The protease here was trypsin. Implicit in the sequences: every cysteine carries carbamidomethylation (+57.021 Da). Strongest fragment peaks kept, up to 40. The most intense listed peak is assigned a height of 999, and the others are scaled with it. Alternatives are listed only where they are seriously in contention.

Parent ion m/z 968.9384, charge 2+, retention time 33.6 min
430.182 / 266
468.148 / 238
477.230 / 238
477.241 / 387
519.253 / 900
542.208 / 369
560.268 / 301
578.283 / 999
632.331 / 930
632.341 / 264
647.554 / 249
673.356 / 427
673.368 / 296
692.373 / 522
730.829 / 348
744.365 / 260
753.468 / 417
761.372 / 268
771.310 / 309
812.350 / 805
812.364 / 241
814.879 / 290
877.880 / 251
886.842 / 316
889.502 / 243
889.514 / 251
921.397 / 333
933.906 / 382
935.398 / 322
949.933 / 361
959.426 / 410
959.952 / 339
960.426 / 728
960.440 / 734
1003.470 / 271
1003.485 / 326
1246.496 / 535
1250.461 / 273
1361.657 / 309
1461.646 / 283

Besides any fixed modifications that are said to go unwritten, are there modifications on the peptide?
Yes. Modification list: phosphorylation on Y7.

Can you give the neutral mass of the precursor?
1935.862 Da, where the mass equals 2 times (m/z − 1.00728).

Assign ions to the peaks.
519.25 -> y4, 632.34 -> y5 +L, 761.37 -> y6 +E, 1003.49 -> y8 +NQ, 1246.50 -> y9 +Y(ph), 730.83 -> y11++ +TI, 812.35 -> y12++ +Y, 477.23 -> b4, 578.28 -> b5 +T, 744.37 -> y6-NH3, 560.27 -> b5-H2O, 673.36 -> b6-H2O, 960.43 -> precursor-NH3++

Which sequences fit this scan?
* ALEYTIY(ph)NQELNETR	0.99

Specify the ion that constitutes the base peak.
m/z 578.283 is assigned as b5, that is, the first 5 residues (ALEYT), charge 1+.

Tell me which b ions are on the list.
b4 and b5.

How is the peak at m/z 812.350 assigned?
The peak at m/z 812.350 is assigned to y12++, which represents the last 12 residues (YTIYNQELNETR), charge 2+.

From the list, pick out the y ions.
y4, y5, y6, y8, y9, y11 and y12.